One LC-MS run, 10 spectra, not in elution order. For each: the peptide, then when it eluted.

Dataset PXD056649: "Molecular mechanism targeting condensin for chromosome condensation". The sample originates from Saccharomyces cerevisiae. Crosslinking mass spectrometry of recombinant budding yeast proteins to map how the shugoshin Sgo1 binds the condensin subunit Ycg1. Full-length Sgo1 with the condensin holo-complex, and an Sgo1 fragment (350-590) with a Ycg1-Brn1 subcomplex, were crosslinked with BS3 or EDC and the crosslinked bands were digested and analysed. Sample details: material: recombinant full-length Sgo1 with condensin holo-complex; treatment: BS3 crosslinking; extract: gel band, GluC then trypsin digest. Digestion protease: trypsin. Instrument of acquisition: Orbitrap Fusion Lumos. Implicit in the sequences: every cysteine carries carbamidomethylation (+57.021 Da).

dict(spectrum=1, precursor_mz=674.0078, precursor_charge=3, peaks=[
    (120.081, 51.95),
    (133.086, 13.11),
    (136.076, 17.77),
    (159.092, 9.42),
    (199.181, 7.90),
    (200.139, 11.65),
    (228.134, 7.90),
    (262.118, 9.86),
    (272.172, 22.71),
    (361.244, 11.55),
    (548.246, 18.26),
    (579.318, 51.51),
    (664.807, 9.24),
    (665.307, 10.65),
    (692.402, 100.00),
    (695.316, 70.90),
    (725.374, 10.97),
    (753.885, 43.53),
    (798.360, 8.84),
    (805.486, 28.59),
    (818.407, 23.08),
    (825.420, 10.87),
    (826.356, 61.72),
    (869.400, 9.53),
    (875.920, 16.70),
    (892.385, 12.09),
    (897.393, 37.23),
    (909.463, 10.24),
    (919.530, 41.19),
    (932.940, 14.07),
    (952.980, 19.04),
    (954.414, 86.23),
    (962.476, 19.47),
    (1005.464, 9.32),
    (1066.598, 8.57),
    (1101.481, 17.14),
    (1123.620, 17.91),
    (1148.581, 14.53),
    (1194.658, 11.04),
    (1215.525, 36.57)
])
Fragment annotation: y3 (361.244), y5 (579.318), y6 (692.402), y7 (805.486), y8 (919.530), y9 (1066.598), y10 (1123.620), y11 (1194.658), b4 (548.246), b5 (695.316), b6 (826.356), b7 (897.393), b8 (954.414), b9 (1101.481), b10 (1215.525), b11^2 (664.807), a6 (798.360), a7 (869.400), int. NI-28 (200.139), int. NI (228.134), int. FN (262.118), imm. F (120.081), b11^2+i (665.307)
Plausible peptides:
1. RFDEFMAGFNIISMTLK (high)
Eluted at 136.6 min

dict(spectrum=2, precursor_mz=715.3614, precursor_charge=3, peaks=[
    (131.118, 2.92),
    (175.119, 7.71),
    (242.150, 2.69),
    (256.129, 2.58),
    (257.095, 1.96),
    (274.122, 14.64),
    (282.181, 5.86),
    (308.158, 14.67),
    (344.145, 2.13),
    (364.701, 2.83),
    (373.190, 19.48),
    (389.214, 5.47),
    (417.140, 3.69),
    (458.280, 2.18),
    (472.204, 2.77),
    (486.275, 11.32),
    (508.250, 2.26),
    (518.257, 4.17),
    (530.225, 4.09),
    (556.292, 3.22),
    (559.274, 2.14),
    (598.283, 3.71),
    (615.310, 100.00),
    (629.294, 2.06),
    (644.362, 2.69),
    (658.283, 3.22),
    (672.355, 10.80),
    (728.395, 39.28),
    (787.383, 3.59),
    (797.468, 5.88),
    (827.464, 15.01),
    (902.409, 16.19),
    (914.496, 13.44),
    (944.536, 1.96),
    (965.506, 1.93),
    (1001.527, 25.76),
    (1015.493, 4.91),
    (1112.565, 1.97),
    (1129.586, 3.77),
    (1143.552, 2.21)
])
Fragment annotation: y1 (175.119), y3 (389.214), y4 (518.257), y5 (615.310), y5^2 (308.158), y6 (728.395), y6^2 (364.701), y7 (827.464), y8 (914.496), y9 (1001.527), y10 (1129.586), b2 (274.122), b3 (373.190), b4 (486.275), b5 (672.355), b6 (787.383), b7 (902.409), b8 (1015.493), b9 (1143.552), y5-17 (598.283), y10-17 (1112.565), y10-18^2 (556.292), a4 (458.280), a5 (644.362), int. LQ (242.150), int. DDL (344.145), int. WDD (417.140), int. DDLQ (472.204), int. LWDD (530.225), int. CVLW (559.274)
Plausible peptides:
1. LCVLWDDLQSSVIPEVDR (high)
Eluted at 117.0 min

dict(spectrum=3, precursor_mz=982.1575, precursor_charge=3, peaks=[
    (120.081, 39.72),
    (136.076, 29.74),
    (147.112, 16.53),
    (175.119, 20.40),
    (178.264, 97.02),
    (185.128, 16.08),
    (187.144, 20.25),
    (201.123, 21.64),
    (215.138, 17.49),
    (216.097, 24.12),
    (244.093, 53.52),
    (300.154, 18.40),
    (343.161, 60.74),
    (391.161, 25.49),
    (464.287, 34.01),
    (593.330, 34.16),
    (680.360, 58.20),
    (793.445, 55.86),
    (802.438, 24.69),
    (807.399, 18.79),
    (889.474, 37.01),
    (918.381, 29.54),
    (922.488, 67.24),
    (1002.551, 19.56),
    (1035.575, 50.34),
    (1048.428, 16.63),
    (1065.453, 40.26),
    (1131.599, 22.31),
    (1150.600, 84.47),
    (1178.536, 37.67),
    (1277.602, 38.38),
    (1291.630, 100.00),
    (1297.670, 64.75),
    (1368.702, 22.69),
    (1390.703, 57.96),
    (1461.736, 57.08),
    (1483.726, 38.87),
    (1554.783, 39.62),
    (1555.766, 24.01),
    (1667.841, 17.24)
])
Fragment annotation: y1 (147.112), y4 (464.287), y5 (593.330), y6 (680.360), y7 (793.445), y8 (922.488), y9 (1035.575), y10 (1150.600), y11 (1297.670), y12 (1368.702), y13 (1483.726), y14 (1554.783), y15 (1667.841), b2 (244.093), b3 (343.161), b8 (918.381), b9 (1065.453), b10 (1178.536), b11 (1277.602), b12 (1390.703), b13 (1461.736), b9-17 (1048.428), a2 (216.097), int. LA (185.128), int. LS (201.123), int. LAD (300.154), imm. F (120.081)
Plausible peptides:
1. NEVLESMDFLVLADAFDIELSEFGIK (high)
Eluted at 135.8 min

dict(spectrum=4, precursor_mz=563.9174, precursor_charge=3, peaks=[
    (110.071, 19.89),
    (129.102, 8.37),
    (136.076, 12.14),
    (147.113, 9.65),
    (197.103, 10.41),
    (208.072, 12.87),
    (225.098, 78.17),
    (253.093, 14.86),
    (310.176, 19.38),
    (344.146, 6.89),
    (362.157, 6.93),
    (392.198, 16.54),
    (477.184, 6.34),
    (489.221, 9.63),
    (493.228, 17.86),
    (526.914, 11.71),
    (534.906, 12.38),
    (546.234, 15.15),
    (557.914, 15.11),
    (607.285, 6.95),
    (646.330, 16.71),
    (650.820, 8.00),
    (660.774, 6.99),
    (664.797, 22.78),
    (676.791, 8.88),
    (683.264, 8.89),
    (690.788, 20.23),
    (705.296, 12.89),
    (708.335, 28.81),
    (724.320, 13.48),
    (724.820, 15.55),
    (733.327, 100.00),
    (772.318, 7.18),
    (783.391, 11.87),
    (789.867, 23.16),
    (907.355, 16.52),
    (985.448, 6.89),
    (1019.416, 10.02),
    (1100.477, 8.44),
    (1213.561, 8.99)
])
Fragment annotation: y1 (147.113), y2 (310.176), y5 (646.330), y6 (783.391), y6^2 (392.198), y8 (985.448), y8^2 (493.228), y9 (1100.477), y10 (1213.561), y10^2 (607.285), y11^2 (664.797), y12^2 (733.327), y12^3 (489.221), y13^3 (534.906), b2 (225.098), b3 (362.157), b4 (477.184), b6 (705.296), b8 (907.355), b12^2 (690.788), b13^2 (772.318), y1-18 (129.102), y12-18^2 (724.320), y12-17^2 (724.820), b3-18 (344.146), a2 (197.103), prec-18^3 (557.914), int. HD (253.093), imm. H (110.071), imm. Y (136.076)
Plausible peptides:
1. SHHDIDSDHAQHYK (high)
Eluted at 30.1 min

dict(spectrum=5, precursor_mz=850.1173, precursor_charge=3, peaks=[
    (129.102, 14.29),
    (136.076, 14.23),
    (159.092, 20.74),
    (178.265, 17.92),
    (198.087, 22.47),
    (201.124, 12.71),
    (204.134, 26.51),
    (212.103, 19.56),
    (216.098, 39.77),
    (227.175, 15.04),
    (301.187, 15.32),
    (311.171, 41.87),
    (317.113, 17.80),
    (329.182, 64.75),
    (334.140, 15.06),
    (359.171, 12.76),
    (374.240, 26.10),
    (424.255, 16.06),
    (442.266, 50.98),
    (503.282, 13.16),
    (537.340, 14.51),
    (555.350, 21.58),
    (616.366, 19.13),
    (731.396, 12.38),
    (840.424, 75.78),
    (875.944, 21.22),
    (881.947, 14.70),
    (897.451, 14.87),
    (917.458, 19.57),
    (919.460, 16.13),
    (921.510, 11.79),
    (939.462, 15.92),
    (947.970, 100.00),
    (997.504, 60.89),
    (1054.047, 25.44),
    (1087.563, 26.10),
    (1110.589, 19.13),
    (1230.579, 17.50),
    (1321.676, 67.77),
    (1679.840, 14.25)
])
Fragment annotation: y2 (204.134), y4 (374.240), y5 (503.282), y6 (616.366), y7 (731.396), y9 (917.458), y11 (1087.563), y13 (1321.676), y16 (1679.840), y16^2 (840.424), y17^2 (875.944), y18^2 (919.460), y19^2 (947.970), y20^2 (997.504), y21^2 (1054.047), y22^2 (1110.589), b2 (216.098), b3 (329.182), b4 (442.266), b5 (555.350), y1-18 (129.102), y19-17^2 (939.462), b2-18 (198.087), b3-18 (311.171), b4-18 (424.255), b5-18 (537.340), a3 (301.187), int. PN (212.103), int. IL (227.175), int. PNF (359.171)
Plausible peptides:
1. NTILLVGSAPNFPHGIADDIEGLGK (high)
Eluted at 107.8 min

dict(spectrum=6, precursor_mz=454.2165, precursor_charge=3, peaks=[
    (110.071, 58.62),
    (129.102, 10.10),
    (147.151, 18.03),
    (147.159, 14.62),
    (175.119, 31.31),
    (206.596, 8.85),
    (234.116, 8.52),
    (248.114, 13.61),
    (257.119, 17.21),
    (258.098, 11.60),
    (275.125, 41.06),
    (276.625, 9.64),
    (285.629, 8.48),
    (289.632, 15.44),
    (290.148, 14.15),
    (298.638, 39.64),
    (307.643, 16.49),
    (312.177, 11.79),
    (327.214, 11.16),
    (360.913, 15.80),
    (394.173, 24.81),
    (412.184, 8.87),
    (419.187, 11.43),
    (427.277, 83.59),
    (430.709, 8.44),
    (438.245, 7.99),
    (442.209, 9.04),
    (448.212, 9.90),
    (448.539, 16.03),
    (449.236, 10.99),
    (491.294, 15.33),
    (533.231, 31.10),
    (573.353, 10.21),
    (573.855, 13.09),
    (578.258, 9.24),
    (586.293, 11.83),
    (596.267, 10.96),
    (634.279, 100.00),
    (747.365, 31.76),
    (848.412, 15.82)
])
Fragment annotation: y1 (175.119), y2 (290.148), y3 (419.187), y4 (533.231), y5 (634.279), y6 (747.365), y7 (848.412), b2 (275.125), b3 (412.184), b3^2 (206.596), b4^2 (257.119), b5^2 (307.643), b3-18 (394.173), b4-18^2 (248.114), b5-18 (596.267), b5-18^2 (298.638), prec-18^3 (448.212), prec-17^3 (448.539), imm. H (110.071)
Plausible peptides:
1. HHHTTITNEDR (high)
Eluted at 28.4 min

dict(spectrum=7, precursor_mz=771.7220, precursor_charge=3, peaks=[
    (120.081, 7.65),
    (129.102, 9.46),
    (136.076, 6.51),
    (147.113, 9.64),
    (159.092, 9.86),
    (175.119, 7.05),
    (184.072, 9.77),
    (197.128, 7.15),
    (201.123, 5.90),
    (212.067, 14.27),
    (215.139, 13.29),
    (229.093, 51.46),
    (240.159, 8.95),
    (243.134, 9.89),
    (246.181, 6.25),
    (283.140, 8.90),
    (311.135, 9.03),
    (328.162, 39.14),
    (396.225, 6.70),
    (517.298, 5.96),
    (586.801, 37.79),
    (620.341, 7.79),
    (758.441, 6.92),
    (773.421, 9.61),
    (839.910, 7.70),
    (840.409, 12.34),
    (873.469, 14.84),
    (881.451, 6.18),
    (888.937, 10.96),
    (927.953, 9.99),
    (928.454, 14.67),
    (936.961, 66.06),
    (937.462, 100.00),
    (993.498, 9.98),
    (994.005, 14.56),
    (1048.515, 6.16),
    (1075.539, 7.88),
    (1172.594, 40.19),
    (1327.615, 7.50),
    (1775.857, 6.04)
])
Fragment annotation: y1 (147.113), y2 (246.181), y5 (620.341), y7 (881.451), y11 (1327.615), y14^2 (839.910), y15 (1775.857), y16^2 (936.961), y17^2 (993.498), b2 (229.093), b3 (328.162), y1-18 (129.102), y16-18^2 (927.953), y16-17^2 (928.454), b2-17 (212.067), b3-17 (311.135), int. TL-18 (197.128), int. TL (215.139), imm. F (120.081), imm. W (159.092), y14^2+i (840.409), y16^2+i (937.462), y17^2+i (994.005)
Plausible peptides:
1. NNVLPPHTLTSEENFSTWVK (high)
Eluted at 89.2 min

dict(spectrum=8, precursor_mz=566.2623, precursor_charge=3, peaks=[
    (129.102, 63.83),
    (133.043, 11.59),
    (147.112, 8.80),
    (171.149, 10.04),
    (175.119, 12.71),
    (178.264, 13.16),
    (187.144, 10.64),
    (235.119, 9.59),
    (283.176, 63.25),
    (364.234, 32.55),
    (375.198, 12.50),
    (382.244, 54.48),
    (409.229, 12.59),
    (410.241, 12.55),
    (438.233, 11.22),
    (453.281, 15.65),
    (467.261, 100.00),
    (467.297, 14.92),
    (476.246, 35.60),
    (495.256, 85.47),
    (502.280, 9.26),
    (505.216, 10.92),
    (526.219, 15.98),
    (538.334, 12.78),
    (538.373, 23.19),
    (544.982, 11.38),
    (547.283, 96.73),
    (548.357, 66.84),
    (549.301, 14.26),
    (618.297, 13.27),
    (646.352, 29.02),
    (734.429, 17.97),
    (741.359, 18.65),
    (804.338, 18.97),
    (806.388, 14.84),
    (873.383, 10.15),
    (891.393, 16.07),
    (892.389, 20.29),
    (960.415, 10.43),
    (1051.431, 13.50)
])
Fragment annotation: y1 (175.119), y3 (375.198), y4 (476.246), y5 (547.283), y6 (646.352), y7 (806.388), b4 (505.216), b5 (618.297), b8 (891.393), b9 (1051.431), b9^2 (526.219), b8-18 (873.383), imm. C(cam) (133.043)
Plausible peptides:
1. ETHHISGECVATAER (high)
Eluted at 39.7 min

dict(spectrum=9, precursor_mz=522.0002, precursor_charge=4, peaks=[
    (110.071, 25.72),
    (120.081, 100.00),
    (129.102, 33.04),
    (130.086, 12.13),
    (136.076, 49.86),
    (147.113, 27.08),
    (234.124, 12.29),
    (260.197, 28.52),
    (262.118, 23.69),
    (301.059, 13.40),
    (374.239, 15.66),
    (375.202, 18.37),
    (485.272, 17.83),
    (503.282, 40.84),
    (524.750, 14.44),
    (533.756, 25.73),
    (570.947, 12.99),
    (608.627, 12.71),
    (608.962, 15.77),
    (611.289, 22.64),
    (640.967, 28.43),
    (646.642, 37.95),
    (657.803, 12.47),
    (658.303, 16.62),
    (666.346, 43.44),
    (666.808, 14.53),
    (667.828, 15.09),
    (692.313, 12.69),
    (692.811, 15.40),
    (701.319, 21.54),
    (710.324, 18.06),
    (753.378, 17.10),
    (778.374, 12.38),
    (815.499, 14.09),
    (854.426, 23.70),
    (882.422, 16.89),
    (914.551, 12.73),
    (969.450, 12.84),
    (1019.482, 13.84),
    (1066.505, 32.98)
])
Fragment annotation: y1 (147.113), y2 (260.197), y3 (374.239), y4 (503.282), y5 (666.346), y6 (753.378), y7 (854.426), y8 (969.450), y9 (1066.505), y9^2 (533.756), y15^3 (608.627), y16^3 (646.642), b2 (262.118), b7 (882.422), b8 (1019.482), b11^2 (666.808), b12^2 (710.324), y1-18 (129.102), y1-17 (130.086), y4-18 (485.272), y9-18^2 (524.750), y13-17^2 (778.374), b11-18^2 (657.803), b12-18^2 (701.319), a2 (234.124), imm. H (110.071), imm. F (120.081), imm. Y (136.076), y15^3+i (608.962), b11-18^2+i (658.303)
Plausible peptides:
1. FNNHQQLHPDTSYENIK (high)
Eluted at 52.5 min

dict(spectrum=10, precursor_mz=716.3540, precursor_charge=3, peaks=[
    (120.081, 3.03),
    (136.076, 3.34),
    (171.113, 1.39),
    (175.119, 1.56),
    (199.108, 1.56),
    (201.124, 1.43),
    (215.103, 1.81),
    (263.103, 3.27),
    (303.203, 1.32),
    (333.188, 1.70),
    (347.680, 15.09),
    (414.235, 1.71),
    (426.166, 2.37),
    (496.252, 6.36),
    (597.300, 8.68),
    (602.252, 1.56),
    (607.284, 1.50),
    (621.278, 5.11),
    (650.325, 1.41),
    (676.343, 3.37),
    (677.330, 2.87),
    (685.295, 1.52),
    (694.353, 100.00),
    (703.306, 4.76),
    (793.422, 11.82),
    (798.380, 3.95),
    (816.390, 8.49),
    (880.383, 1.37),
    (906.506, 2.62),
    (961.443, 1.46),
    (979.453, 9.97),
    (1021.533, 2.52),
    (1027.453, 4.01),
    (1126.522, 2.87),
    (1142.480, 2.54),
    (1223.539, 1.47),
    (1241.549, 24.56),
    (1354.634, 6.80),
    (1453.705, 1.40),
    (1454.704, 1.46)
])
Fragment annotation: y1 (175.119), y3 (333.188), y4 (496.252), y5 (597.300), y6 (694.353), y6^2 (347.680), y7 (793.422), y8 (906.506), y9 (1021.533), b2 (215.103), b5 (602.252), b6 (703.306), b7 (816.390), b8 (979.453), b9 (1126.522), b10 (1241.549), b10^2 (621.278), b11 (1354.634), b12 (1453.705), y6-18 (676.343), y6-17 (677.330), b6-18 (685.295), b7-18 (798.380), b8-18 (961.443), b10-18 (1223.539), int. PT-28 (171.113), int. PT (199.108), int. FD (263.103), int. YFD (426.166), imm. F (120.081), imm. Y (136.076), b12+i (1454.704)
Plausible peptides:
1. VDYSHTLYFDIVPTYGTR (high)
Eluted at 100.3 min